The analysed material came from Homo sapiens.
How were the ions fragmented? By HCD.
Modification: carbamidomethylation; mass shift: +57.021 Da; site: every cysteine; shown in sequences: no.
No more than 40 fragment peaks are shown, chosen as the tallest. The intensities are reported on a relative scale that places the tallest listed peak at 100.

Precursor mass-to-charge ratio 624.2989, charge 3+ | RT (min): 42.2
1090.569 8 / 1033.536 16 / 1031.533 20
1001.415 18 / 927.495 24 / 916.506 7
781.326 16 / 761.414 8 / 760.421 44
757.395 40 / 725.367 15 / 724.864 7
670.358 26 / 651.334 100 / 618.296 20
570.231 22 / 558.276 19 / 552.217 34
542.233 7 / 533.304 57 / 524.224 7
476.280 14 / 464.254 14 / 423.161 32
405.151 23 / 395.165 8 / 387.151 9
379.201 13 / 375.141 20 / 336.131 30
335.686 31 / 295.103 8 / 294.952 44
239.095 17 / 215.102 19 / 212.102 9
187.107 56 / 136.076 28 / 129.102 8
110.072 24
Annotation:
110.072: imm. H
136.076: imm. Y
212.102: internal PN
335.686: y6++
336.131: b3
379.201: y7++
395.165: a4
405.151: b4-H2O
423.161: b4
464.254: y9++
476.280: y4
533.304: y5
542.233: a5
552.217: b5-H2O
558.276: y15+++
570.231: b5
618.296: parent-H2O+++
651.334: y12++
670.358: y6
724.864: y13++
757.395: y7
781.326: b7
927.495: y9
1001.415: b9
1090.569: y10
Best candidate: (-17.03)-QSHSFPNYGLSHGLTSR
Match confidence: firm
Precursor mass error: -0.5 ppm
Matched intensity: 68%
Species: Homo sapiens
Residues whose order the peaks leave open: Q1-S2, P6-N7, L14-R17